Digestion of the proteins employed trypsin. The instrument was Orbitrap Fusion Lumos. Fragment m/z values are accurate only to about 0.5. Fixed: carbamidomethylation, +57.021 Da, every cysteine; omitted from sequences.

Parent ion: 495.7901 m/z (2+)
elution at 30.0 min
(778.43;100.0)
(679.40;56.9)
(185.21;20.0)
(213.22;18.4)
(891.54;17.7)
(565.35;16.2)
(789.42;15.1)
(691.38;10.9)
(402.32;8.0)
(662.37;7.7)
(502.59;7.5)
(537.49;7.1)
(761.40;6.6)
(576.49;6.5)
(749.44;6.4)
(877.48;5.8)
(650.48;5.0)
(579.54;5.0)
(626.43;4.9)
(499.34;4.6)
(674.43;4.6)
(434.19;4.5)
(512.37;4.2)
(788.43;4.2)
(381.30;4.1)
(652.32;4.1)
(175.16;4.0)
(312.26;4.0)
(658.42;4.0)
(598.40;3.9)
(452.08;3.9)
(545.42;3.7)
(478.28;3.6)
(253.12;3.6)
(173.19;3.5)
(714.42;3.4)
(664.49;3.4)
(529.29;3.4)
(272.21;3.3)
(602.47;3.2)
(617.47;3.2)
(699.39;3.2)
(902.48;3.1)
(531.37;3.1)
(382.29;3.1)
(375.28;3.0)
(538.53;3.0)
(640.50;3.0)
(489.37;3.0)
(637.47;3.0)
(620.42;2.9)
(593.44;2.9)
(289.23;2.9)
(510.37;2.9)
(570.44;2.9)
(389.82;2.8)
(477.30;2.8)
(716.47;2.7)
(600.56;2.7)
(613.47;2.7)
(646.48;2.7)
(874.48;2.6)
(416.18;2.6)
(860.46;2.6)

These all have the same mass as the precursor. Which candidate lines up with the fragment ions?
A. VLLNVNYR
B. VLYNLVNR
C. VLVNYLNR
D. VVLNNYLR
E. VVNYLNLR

Choose C, VLVNYLNR. Ion matches (b and y): 6 for A, 6 for B, 10 for C, 5 for D and 3 for E.

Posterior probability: 0.99
Peak labels: 175.16 = y1; 289.23 = y2; 402.32 = y3; 565.35 = y4; 679.40 = y5; 778.43 = y6; 891.54 = y7; 213.22 = b2; 312.26 = b3; 272.21 = y2-NH3; 662.37 = y5-NH3; 761.40 = y6-NH3; 874.48 = y7-NH3; 185.21 = a2